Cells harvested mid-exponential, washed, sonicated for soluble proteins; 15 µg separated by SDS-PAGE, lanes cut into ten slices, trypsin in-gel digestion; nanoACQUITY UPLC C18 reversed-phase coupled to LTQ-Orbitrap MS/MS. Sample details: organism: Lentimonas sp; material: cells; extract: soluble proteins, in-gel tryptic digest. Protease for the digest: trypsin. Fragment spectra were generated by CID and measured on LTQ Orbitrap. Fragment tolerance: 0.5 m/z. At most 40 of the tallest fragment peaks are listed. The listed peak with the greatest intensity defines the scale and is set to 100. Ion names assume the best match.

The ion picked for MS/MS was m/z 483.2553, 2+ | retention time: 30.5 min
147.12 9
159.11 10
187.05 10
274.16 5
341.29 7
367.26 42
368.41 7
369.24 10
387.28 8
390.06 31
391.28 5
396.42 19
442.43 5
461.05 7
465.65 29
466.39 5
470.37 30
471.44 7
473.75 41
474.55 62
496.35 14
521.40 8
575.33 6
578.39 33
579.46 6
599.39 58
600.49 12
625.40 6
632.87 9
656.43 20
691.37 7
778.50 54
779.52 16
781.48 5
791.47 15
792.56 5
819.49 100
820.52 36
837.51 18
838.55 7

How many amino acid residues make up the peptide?
Peptide length = 8 residues.

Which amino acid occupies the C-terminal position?
That is lysine (K).

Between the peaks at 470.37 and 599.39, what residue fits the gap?
A gap of 129.02 fits glutamate (E), residue mass 129.04.

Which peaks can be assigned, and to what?
y1 at 147.12, b3 at 341.29, y3 at 367.26, y3 13C at 368.41, a4 at 442.43, b4 at 470.37, b4 13C at 471.44, parent-H2O++ at 474.55, y4 at 496.35, b5 at 599.39, b5 13C at 600.49, y5 at 625.40, b6 at 656.43, y6 at 781.48, a7 at 791.47, b7 at 819.49, b7 13C at 820.52

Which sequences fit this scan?
- ALREEGYK [0.99]

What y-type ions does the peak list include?
y1, y3, y4, y5 and y6.

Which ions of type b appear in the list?
b3, b4, b5, b6 and b7.

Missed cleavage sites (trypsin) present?
Missed after R3; count 1.

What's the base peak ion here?
Assignment for m/z 819.49: b7, i.e. the first 7 residues (ALREEGY), charge 1+.